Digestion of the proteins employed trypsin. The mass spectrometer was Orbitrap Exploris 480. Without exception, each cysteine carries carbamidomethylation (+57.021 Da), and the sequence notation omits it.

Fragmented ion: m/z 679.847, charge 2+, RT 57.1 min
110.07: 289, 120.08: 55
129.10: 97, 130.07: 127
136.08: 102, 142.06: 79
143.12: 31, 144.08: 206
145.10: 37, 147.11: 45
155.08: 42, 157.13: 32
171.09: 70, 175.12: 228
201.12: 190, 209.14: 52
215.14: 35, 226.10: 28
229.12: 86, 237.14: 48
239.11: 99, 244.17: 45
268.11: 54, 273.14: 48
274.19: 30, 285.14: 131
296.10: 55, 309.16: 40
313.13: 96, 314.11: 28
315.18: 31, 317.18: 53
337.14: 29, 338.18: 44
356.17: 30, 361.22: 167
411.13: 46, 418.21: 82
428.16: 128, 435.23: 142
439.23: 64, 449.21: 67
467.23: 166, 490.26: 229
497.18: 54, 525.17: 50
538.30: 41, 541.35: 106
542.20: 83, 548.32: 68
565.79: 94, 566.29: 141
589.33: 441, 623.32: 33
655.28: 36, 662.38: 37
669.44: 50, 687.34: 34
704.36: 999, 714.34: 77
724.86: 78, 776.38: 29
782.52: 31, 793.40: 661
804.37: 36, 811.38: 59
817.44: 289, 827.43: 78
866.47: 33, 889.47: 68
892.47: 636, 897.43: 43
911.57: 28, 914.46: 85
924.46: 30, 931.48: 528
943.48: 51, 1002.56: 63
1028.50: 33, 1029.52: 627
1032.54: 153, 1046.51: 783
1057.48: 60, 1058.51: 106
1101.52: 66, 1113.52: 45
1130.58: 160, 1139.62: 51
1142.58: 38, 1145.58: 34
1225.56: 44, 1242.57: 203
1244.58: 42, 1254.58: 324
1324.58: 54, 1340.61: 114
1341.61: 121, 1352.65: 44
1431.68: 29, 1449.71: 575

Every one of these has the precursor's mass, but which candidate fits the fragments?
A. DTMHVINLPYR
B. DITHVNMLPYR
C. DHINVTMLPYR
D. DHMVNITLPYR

B

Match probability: 0.99
Peak labels:
110.07  immonium H
136.08  immonium Y
175.12  y1
201.12  a2
229.12  b2
338.18  y2
418.21  y3-NH3
435.23  y3
439.23  a4
449.21  b4-H2O
467.23  b4
538.30  a5
548.32  y4
565.79  y9^2+
566.29  b5
776.38  y6-NH3
793.40  y6
811.38  b7
892.47  y7
924.46  b8
1130.58  y9